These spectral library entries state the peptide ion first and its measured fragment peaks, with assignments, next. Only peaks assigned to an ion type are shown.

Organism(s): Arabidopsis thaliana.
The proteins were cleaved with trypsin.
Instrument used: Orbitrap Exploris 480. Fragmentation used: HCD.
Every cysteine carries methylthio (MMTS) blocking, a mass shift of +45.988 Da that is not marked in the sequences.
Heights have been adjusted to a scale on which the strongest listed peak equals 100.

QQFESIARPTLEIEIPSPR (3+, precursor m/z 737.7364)
120.081 <37> [imm. F]
175.120 <5> [y1]
185.093 <3> [internal PS]
215.140 <8> [internal TL]
228.633 <3> [y4^2]
239.115 <15> [b2-H2O]
240.098 <25> [b2-NH3]
243.135 <7> [internal LE]
249.124 <3> [internal FE-CO]
255.146 <8> [y2-NH3]
257.125 <14> [b2]
277.119 <11> [internal FE]
387.167 <18> [b3-NH3]
428.262 <4> [internal SIAR]
439.231 <5> [y4-NH3]
456.257 <36> [y4]
471.745 <5> [b8-H2O^2]
515.226 <3> [b4-H2O]
516.210 <3> [b4-NH3]
569.342 <29> [y5]
691.860 <6> [b12-H2O^2]
698.384 <20> [y6]
704.401 <9> [y12^2]
731.729 <100> [precursor-H2O^3]
739.921 <28> [y13^2]
796.466 <22> [y14^2]
811.471 <13> [y7]
812.921 <8> [b14-H2O^2]
830.981 <3> [y15-H2O^2]
839.980 <71> [y15^2]
869.467 <3> [b15-H2O^2]
895.500 <9> [y16-H2O^2]
904.501 <45> [y16^2]
940.516 <8> [y8]
978.036 <90> [y17^2]
1033.552 <5> [y18-NH3^2]
1042.068 <7> [y18^2]
1053.589 <3> [y9]
1141.573 <3> [b10-NH3]
1251.696 <10> [y11]
1383.688 <12> [b12-NH3]
1625.815 <5> [b14-NH3]
Match confidence: high